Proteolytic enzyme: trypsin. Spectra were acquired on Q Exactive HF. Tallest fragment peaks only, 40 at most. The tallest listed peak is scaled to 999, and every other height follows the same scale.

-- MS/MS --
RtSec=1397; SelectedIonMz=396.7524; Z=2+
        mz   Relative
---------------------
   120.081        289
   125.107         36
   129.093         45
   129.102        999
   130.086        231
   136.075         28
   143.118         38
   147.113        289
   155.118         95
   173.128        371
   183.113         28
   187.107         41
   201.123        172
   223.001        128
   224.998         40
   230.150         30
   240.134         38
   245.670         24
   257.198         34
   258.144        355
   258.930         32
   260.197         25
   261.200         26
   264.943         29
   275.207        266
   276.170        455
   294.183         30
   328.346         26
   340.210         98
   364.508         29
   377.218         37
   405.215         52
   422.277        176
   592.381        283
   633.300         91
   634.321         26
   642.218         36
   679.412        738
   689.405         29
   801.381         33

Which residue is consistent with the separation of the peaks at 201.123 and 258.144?
A gap of 57.021 fits glycine (G), residue mass 57.021.

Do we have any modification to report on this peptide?
No, none.

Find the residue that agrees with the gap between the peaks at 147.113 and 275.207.
The spacing of 128.094 matches lysine (K), whose residue mass is 128.095.

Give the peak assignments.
[(147.113, "y1+ +K"), (275.207, "y2+ +K"), (422.277, "y3+ +F"), (592.381, "y5+ +GL"), (679.412, "y6+ +S"), (340.210, "y6++"), (201.123, "b2+ +LS"), (258.144, "b3+ +G"), (129.102, "y1-H2O+"), (130.086, "y1-NH3+"), (257.198, "y2-H2O+"), (183.113, "b2-H2O+"), (240.134, "b3-H2O+"), (173.128, "a2+"), (230.150, "a3+"), (276.170, "FK internal"), (405.215, "SGLF internal"), (120.081, "immonium F")]

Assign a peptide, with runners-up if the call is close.
LSGLFKK
Reliability: 99%

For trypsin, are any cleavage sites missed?
The sequence shows 1: after K6.

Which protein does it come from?
Uncharacterized protein (PF3D7_0601900, C6KSL9), residues 63 to 69.

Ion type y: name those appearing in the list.
y1, y2, y3, y5 and y6.

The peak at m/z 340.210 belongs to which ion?
You are looking at y6++ at m/z 340.210, which corresponds to the last 6 residues (SGLFKK), charge 2+.